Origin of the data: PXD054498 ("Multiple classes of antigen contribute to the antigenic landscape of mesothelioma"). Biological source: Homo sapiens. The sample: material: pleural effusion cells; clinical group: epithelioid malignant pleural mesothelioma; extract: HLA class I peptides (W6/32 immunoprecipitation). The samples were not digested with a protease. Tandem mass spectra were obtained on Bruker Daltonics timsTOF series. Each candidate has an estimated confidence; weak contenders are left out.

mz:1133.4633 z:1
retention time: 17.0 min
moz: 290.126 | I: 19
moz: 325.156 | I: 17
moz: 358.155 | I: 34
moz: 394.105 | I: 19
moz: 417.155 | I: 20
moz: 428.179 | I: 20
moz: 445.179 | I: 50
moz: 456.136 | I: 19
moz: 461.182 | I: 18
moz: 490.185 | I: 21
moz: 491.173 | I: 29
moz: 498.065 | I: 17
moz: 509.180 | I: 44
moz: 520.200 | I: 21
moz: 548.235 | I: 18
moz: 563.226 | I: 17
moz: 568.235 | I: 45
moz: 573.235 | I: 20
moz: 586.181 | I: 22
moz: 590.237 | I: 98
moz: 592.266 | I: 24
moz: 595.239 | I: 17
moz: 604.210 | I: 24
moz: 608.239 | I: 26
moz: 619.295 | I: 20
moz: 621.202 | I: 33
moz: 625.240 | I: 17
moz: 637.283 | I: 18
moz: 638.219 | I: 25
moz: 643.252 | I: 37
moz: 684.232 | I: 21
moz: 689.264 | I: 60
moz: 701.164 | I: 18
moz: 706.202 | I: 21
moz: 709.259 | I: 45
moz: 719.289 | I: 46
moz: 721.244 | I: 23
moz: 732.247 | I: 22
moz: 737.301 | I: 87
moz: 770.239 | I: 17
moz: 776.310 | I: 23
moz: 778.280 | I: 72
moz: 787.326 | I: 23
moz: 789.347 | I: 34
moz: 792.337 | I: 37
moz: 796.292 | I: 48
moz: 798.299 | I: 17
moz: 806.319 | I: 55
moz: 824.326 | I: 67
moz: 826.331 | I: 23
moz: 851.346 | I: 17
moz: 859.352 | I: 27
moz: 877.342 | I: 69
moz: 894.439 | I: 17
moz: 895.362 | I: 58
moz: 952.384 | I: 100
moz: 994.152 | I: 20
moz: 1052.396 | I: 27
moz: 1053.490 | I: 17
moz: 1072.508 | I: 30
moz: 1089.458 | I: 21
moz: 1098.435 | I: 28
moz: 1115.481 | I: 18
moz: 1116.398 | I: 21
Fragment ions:
689.264 y_6
776.310 y_7
358.155 b_3
445.179 b_4
608.239 b_5
737.301 b_6
824.326 b_7
895.362 b_8
952.384 b_9
590.237 b_5-H2O
719.289 b_6-H2O
806.319 b_7-H2O
877.342 b_8-H2O
1115.481 precursor-H2O
1116.398 precursor-NH3
What it could be:
#1 EEVSYESAGY - 99%
Chemical formula: C49H68N10O21
Error: -0.0 ppm
Explained intensity: 40%
Backbone bonds with an ion: 7 of 9
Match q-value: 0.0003
Source protein: N-formyl peptide receptor 2 (FPR2, P25090)
Residues: 13-22
Organism: Homo sapiens
Neutral mass: 1132.456 Da
Order not shown by the fragments: E1-V3